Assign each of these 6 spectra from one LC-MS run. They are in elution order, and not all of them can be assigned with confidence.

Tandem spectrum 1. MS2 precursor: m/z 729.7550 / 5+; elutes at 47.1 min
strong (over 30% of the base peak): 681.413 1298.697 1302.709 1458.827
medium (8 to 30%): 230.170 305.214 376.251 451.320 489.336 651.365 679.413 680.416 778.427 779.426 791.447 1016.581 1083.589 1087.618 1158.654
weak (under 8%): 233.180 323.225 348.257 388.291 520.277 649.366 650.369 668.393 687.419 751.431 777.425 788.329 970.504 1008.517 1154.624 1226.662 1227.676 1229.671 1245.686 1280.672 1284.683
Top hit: [+304.2071]-RPAASSAAAASASASSPAGGGGEAQELLEHC[+57.0215]GVC[+57.0215]R
Match confidence: 60%
Interpreted peaks:
* 788.329 = y6
* 1016.581 = b8
* 1087.618 = b9 +A
* 1158.654 = b10 +A
* 1245.686 = b11 +S
* 1227.676 = b11-18
* 305.214 = intact tag

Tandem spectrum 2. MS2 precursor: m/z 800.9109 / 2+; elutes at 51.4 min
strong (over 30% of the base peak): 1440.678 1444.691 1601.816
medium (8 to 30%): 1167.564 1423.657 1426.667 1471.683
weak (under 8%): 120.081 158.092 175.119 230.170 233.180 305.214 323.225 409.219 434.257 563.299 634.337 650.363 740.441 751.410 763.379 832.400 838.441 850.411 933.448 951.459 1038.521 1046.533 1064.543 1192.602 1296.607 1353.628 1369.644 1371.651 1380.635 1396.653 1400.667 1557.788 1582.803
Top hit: [+304.2071]-EEAESTLQSFR
Match confidence: 99%
Calculated monoisotopic mass: 1599.8065 Da; Error: +0.5 ppm; Bond coverage: 9 of 10; Protein match: Vimentin (Vim, P31000); Residues: 197-207; Protein's organism: Rattus norvegicus; Order not shown by the fragments: S9-F10
Interpreted peaks:
* 175.119 = y1 +R
* 409.219 = y3 +SF
* 650.363 = y5 +LQ
* 751.410 = y6 +T
* 838.441 = y7 +S
* 1038.521 = y9 +AE
* 1167.564 = y10 +E
* 434.257 = b1 +[+304.2071]-E
* 563.299 = b2 +E
* 634.337 = b3 +A
* 763.379 = b4 +E
* 850.411 = b5 +S
* 951.459 = b6 +T
* 1064.543 = b7 +L
* 1192.602 = b8 +Q
* 158.092 = y1-17
* 832.400 = b5-18
* 933.448 = b6-18
* 1046.533 = b7-18
* 120.081 = imm F
* 305.214 = intact tag

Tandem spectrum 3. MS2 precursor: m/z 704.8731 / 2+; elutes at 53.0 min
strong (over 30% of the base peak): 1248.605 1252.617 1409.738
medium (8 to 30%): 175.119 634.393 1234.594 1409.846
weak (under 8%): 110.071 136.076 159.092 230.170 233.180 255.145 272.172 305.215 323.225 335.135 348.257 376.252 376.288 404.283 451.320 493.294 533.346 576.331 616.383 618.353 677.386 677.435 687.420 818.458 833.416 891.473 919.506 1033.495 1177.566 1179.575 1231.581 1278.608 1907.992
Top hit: [+304.2071]-AAEELTWER
Match confidence: 90%
Calculated monoisotopic mass: 1407.7319 Da; Error: -0.2 ppm; Bond coverage: 5 of 8; Order not shown by the fragments: A2-E3, E4-L5, W7-E8
Interpreted peaks:
* 175.119 = y1 +R
* 833.416 = y6
* 1033.495 = y8 +AE
* 376.252 = b1 +[+304.2071]-A
* 576.331 = b3 +AE
* 818.458 = b5 +EL
* 919.506 = b6 +T
* 348.257 = a1
* 159.092 = imm W
* 305.215 = intact tag

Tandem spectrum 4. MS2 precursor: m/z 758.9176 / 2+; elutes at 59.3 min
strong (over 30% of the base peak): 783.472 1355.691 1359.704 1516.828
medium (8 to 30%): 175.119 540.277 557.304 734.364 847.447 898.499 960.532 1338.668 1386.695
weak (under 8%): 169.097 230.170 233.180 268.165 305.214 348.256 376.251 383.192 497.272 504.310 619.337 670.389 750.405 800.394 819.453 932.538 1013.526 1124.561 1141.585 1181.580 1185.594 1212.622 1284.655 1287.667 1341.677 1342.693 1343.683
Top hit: [+304.2071]-AQDDLIPAVDR
Match confidence: 99%
Calculated monoisotopic mass: 1515.8218 Da; Error: -0.7 ppm; Bond coverage: 7 of 10; Order not shown by the fragments: P7-D10
Interpreted peaks:
* 175.119 = y1 +R
* 557.304 = y5
* 670.389 = y6 +I
* 783.472 = y7 +L
* 898.499 = y8 +D
* 1013.526 = y9 +D
* 1141.585 = y10 +Q
* 376.251 = b1 +[+304.2071]-A
* 504.310 = b2 +Q
* 619.337 = b3 +D
* 734.364 = b4 +D
* 847.447 = b5 +L
* 960.532 = b6 +I
* 540.277 = y5-17
* 1124.561 = y10-17
* 348.256 = a1
* 819.453 = a5
* 932.538 = a6
* 750.405 = parent-17^2+
* 1516.828 = parent
* 268.165 = int(PAV)
* 383.192 = int(PAVD)
* 305.214 = intact tag

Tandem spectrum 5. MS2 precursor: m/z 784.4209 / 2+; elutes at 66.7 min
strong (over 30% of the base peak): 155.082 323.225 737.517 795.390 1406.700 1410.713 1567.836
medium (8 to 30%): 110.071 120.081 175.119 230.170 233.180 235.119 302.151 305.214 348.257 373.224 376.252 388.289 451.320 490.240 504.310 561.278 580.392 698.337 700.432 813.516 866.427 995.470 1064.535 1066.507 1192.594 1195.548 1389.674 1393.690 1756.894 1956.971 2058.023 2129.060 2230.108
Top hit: [+304.2071]-AQPVLYWC[+57.0215]AR
Match confidence: 90%
Calculated monoisotopic mass: 1566.8302 Da; Error: -1.9 ppm; Bond coverage: 5 of 9; Protein match: Inositol 1,4,5-trisphosphate-gated calcium channel ITPR1 (Itpr1, P29994); Residues: 2262-2271; Protein's organism: Rattus norvegicus; Order not shown by the fragments: P3-V4, Y6-A9
Interpreted peaks:
* 175.119 = y1 +R
* 1064.535 = y8
* 1192.594 = y9 +Q
* 376.252 = b1 +[+304.2071]-A
* 504.310 = b2 +Q
* 700.432 = b4 +PV
* 813.516 = b5 +L
* 348.257 = a1
* 1567.836 = parent
* 305.214 = intact tag

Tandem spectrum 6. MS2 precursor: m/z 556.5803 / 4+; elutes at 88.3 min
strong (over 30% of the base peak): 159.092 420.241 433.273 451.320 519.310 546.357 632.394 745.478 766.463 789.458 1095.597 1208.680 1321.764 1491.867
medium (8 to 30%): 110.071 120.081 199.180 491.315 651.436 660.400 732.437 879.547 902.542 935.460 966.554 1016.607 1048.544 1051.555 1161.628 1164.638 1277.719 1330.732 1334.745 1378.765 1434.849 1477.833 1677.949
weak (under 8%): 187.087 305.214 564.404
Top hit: [+304.2071]-QLWGLLIEETEK[+304.2071]R
Match confidence: 99%
Calculated monoisotopic mass: 2222.2920 Da; Error: +0.0 ppm; Bond coverage: 8 of 12; Protein match: Spectrin beta chain (Sptbn1, A6JQC5); Residues: 1572-1584; Protein's organism: Rattus norvegicus; Order not shown by the fragments: E9-R13
Interpreted peaks:
* 966.554 = y5
* 1095.597 = y6 +E
* 1208.680 = y7 +I
* 1321.764 = y8 +L
* 1434.849 = y9 +L
* 1491.867 = y10 +G
* 1677.949 = y11 +W
* 420.241 = y11^4+
* 433.273 = b1 +[+304.2071]-Q
* 546.357 = b2 +L
* 732.437 = b3 +W
* 789.458 = b4 +G
* 902.542 = b5 +L
* 159.092 = imm W
* 305.214 = intact tag
Apparently also in the isolation window: [+304.2071]-DVLLVTFNHLDSIK[+304.2071] (4+, m/z 556.33): y1 451.320, b2 519.310, y2 564.404, b3 632.394, y3 651.436, b4 745.478, y4 766.463, y5 879.547, y6 1016.607, y8 1277.719, y9 1378.765, y10 1477.833

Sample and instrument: The material is from Rattus norvegicus. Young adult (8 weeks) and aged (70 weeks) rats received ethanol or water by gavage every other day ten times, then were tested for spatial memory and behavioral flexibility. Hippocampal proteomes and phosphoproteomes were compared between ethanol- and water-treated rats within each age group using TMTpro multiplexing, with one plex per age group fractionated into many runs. Sample conditions: material: hippocampus; time: aged (70 weeks old at start); tmt mix: ethanol gavage and water gavage rats; fraction: 13. The peptides result from digestion with trypsin. Source instrument: Q Exactive HF.